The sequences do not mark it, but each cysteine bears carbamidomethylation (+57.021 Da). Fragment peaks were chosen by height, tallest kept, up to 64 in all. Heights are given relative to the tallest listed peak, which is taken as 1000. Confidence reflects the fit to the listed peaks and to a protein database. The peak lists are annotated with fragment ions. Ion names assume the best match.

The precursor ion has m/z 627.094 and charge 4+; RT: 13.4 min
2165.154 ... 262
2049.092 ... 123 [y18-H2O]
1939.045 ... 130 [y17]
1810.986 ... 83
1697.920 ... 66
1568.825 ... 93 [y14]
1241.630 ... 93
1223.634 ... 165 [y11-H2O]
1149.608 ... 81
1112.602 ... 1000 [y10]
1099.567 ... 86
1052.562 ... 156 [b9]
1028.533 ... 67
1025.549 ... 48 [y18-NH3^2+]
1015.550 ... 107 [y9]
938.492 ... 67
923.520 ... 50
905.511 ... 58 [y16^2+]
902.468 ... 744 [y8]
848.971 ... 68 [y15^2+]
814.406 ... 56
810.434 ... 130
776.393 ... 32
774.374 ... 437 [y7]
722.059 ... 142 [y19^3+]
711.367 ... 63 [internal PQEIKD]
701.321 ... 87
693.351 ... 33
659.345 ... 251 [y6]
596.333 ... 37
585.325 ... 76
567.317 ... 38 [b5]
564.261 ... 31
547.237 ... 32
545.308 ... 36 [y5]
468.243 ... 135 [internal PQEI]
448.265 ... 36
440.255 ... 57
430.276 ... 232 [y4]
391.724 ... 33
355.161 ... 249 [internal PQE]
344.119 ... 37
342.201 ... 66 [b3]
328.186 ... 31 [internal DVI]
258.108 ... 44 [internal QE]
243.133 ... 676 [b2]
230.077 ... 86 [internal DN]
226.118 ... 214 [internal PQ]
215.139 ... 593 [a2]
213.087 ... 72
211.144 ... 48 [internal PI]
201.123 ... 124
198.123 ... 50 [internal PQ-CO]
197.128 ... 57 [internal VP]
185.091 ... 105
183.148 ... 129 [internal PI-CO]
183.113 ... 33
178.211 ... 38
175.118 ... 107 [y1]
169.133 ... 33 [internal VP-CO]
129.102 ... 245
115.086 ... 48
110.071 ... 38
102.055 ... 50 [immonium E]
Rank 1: LEVPQEIKDVIEPIKDNDAAIR (confidence 99%)
Mods: none
Chemical formula: C110H185N29O37
Monoisotopic mass: 2504.3486 Da
Intensity explained: 74%
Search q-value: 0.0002

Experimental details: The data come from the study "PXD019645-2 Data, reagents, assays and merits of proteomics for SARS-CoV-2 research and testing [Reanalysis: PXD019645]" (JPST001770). The proteins were cleaved with trypsin. For these measurements the instrument was Orbitrap Fusion Lumos.